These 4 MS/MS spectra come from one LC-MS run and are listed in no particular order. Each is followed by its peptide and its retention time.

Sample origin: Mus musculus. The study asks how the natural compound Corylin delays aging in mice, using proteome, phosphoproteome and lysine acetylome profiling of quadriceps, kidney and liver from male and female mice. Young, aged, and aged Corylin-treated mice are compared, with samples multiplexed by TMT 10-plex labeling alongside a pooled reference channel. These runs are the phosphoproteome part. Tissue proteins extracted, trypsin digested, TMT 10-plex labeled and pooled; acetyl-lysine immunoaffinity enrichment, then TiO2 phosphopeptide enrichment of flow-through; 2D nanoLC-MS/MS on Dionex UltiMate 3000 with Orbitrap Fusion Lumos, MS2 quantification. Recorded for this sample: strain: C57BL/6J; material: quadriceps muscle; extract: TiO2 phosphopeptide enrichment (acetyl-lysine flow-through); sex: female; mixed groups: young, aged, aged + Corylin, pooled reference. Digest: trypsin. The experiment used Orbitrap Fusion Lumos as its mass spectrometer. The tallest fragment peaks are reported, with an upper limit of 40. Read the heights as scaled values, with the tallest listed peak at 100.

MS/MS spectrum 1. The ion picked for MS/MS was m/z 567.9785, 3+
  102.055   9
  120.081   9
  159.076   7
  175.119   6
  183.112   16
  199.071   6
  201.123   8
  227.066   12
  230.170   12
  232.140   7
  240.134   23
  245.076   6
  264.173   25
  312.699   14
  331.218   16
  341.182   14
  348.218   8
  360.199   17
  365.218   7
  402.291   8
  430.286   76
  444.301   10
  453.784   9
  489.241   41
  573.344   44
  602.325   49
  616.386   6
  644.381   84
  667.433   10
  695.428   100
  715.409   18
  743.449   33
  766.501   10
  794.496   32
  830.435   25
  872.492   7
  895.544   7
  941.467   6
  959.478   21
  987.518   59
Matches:
  [TMT6plex]-TLEAVQ[Deamidated]DLLEQGR [99%]
Ion assignments: {"Imm-E": 102.055, "y1": 175.119, "intact tag": 230.170, "y2": 232.140, "internal-Q[Deamidated]D": 245.076, "b1": 331.218, "y3": 360.199, "b2": 444.301, "y4": 489.241, "b3": 573.344, "y5": 602.325, "a4": 616.386, "b4": 644.381, "y6": 715.409, "b5": 743.449, "y7": 830.435, "b6": 872.492, "y8-H2O": 941.467, "y8": 959.478, "b7": 987.518}
Elution time: 77.4 minutes

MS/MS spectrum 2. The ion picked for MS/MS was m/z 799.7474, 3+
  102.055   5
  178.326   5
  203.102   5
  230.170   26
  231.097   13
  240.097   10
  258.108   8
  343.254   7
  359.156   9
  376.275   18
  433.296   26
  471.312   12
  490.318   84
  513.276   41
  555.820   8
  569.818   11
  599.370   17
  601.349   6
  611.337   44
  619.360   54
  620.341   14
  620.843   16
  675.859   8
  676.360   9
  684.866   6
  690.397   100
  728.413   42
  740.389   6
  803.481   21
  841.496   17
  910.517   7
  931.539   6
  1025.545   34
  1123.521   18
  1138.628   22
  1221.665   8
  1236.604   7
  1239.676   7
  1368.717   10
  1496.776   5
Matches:
  [TMT6plex]-LQQEIS[Phospho]DLTEQIAEGGK[TMT6plex] [99%]
Ion assignments: {"Imm-E": 102.055, "internal-TE-CO": 203.102, "intact tag": 230.170, "internal-TE": 231.097, "internal-QE-H2O": 240.097, "internal-QE": 258.108, "b1": 343.254, "internal-TEQ": 359.156, "y1": 376.275, "y2": 433.296, "b2": 471.312, "y3": 490.318, "b3": 599.370, "y4-H2O": 601.349, "y4": 619.360, "y5": 690.397, "b4": 728.413, "y6": 803.481, "b5": 841.496, "b6-H3PO4": 910.517, "y7": 931.539, "b7-H3PO4": 1025.545, "b7": 1123.521, "b8-H3PO4": 1138.628, "b8": 1236.604, "b9-H3PO4": 1239.676, "b10-H3PO4": 1368.717, "b11-H3PO4": 1496.776}
Elution time: 79.8 minutes

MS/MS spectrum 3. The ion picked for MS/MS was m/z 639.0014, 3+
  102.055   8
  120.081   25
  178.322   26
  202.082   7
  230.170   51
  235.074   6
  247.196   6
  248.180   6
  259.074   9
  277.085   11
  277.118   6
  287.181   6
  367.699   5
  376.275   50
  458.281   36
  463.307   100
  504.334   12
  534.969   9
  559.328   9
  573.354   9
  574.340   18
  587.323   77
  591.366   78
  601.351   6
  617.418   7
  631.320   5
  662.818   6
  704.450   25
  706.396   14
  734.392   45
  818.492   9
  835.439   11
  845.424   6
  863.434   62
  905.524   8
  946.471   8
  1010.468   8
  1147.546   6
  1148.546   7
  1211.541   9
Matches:
  [TMT6plex]-K[Succinyl]EFEM[Oxidation]SNLQSK[TMT6plex] [90%]
Ion assignments: {"Imm-E": 102.055, "Imm-F": 120.081, "internal-SN": 202.082, "intact tag": 230.170, "internal-M[Oxidation]S": 235.074, "internal-EM[Oxidation]-H2O": 259.074, "internal-EM[Oxidation]": 277.085, "internal-EF": 277.118, "y3-H2O++": 287.181, "b3++": 367.699, "y1": 376.275, "b1": 458.281, "y2": 463.307, "a2": 559.328, "y3-H2O": 573.354, "y3-NH3": 574.340, "b2": 587.323, "y3": 591.366, "b8++": 662.818, "y4": 704.450, "a3": 706.396, "b3": 734.392, "y5": 818.492, "a4": 835.439, "b4-H2O": 845.424, "b4": 863.434, "y6": 905.524, "b5-CH4SO": 946.471, "b5": 1010.468, "b7-CH4SO": 1147.546, "b7-CH4SO iso1": 1148.546, "b7": 1211.541}
Elution time: 44.8 minutes

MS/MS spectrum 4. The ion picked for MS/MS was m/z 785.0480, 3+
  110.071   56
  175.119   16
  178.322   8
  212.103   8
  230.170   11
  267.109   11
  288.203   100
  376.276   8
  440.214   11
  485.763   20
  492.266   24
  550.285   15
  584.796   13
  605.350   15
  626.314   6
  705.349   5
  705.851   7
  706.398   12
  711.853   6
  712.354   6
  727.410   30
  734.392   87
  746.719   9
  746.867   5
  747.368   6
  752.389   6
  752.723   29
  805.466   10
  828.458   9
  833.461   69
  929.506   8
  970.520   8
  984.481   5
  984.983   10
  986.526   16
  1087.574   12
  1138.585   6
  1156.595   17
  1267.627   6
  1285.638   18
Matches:
  [TMT6plex]-FDLEVHES[Phospho]TGTTPNIDIR [99%]
Ion assignments: {"Imm-H": 110.071, "y1": 175.119, "internal-PN": 212.103, "intact tag": 230.170, "internal-HE": 267.109, "y2": 288.203, "internal-PNID": 440.214, "b6++": 485.763, "b2": 492.266, "b7++": 550.285, "b8-H3PO4++": 584.796, "b3": 605.350, "a4": 706.398, "y13-H3PO4++": 711.853, "y13-H3PO4++ iso1": 712.354, "y6": 727.410, "b4": 734.392, "parent-H3PO4+++": 752.389, "a5": 805.466, "y7": 828.458, "b5": 833.461, "y8": 929.506, "b6": 970.520, "b16-H3PO4++": 984.481, "b16-H3PO4++ iso1": 984.983, "y9": 986.526, "y10": 1087.574, "y11-H3PO4": 1156.595, "y12-H3PO4": 1285.638}
Elution time: 63.3 minutes